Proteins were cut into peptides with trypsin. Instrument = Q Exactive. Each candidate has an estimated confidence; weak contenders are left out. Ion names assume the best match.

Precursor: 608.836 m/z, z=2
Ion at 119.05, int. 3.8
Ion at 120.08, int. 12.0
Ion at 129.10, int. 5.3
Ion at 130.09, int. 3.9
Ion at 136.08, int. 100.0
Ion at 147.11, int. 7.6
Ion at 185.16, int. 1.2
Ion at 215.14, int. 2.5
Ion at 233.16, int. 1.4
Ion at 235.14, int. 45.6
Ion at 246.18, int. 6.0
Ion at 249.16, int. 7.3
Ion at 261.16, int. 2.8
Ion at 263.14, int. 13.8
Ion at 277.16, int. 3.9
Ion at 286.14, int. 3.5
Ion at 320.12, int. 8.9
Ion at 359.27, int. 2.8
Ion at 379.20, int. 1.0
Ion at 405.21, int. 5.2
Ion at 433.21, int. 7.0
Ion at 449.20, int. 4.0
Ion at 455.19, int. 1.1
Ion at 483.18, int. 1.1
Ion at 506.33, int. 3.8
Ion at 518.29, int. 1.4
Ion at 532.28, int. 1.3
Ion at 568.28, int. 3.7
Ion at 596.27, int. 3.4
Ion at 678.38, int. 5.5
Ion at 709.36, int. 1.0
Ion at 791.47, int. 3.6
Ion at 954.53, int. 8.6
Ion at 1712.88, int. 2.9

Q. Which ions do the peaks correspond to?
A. {"y(1)": 147.11, "y(2)": 246.18, "y(3)": 359.27, "y(4)": 506.33, "y(6)": 678.38, "y(7)": 791.47, "y(8)": 954.53, "b(2)": 263.14, "y(1)-H2O": 129.10, "y(1)-NH3": 130.09, "y(9)-H2O++": 518.29, "a(2)": 235.14, "int(FI-CO)": 233.16, "int(YL-CO)": 249.16, "int(FI)": 261.16, "int(YL)": 277.16, "int(LGD)": 286.14, "int(GDF)": 320.12, "int(LGDF)": 433.21, "int(YLGD)": 449.20, "imm F": 120.08, "imm Y": 136.08}

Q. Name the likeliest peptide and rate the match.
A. YVYLGDFIVK, very strong, 99%

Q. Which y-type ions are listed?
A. y1, y2, y3, y4, y6, y7 and y8.